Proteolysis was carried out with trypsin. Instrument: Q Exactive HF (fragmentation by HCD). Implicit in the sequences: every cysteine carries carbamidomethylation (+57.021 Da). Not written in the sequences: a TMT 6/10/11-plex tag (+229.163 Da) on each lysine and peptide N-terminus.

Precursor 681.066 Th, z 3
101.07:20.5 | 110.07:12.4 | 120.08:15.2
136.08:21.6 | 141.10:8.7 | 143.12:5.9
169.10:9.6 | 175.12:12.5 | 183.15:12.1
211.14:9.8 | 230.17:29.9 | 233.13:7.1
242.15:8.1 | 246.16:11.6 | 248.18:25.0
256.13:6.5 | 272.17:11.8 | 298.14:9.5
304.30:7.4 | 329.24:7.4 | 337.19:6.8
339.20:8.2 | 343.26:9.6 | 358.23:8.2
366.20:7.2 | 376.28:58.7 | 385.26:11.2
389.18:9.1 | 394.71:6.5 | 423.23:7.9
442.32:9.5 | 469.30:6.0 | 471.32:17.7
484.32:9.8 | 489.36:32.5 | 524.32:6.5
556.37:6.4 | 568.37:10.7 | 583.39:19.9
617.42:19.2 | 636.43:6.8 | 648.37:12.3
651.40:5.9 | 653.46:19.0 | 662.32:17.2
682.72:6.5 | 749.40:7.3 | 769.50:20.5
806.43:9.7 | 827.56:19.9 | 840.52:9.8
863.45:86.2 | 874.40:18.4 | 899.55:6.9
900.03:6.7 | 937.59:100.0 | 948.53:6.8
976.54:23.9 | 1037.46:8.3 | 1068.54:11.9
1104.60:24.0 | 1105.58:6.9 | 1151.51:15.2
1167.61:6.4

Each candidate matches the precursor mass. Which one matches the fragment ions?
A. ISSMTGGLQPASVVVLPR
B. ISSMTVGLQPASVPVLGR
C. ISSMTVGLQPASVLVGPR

A, namely ISSMTGGLQPASVVVLPR.

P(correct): 0.99
Interpreted peaks:
- 175.12: y1
- 272.17: y2
- 385.26: y3
- 484.32: y4
- 583.39: y5
- 769.50: y7
- 840.52: y8
- 937.59: y9
- 469.30: y9++
- 343.26: b1
- 648.37: b4
- 749.40: b5
- 806.43: b6
- 863.45: b7
- 976.54: b8
- 1104.60: b9
- 524.32: y10-H2O++
- 948.53: a8
- 256.13: int(PAS)
- 339.20: int(LQP)
- 101.07: imm. Q
- 230.17: tag ion